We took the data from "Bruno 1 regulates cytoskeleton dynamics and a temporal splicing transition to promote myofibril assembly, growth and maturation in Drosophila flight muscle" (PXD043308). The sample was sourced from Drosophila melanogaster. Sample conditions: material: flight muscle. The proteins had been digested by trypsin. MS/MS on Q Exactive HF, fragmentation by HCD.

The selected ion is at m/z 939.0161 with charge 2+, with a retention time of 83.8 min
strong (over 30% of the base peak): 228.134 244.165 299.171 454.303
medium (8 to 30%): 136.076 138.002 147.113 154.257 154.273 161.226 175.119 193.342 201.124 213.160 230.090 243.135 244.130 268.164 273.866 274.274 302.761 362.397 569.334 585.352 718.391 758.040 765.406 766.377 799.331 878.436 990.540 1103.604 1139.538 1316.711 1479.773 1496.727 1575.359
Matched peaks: {"136.076": "immonium Y", "147.113": "y1", "213.160": "internal-VL", "228.134": "b2", "243.135": "internal-LE", "244.165": "y2", "299.171": "b3", "454.303": "y4", "585.352": "y5", "990.540": "y8", "1103.604": "y9", "1316.711": "y11", "1479.773": "y12"}
Rank 1: INAVYNVLLEYMPLPK
ID confidence: confident, 99%
Modifications: none; Theoretical neutral mass: 1876.0168 Da; Share of listed intensity explained: 56%; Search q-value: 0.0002; Source protein: Apoptosis inhibitor 5 homolog (cass, Q9V431); Position in protein: 314-329; Organism: Drosophila melanogaster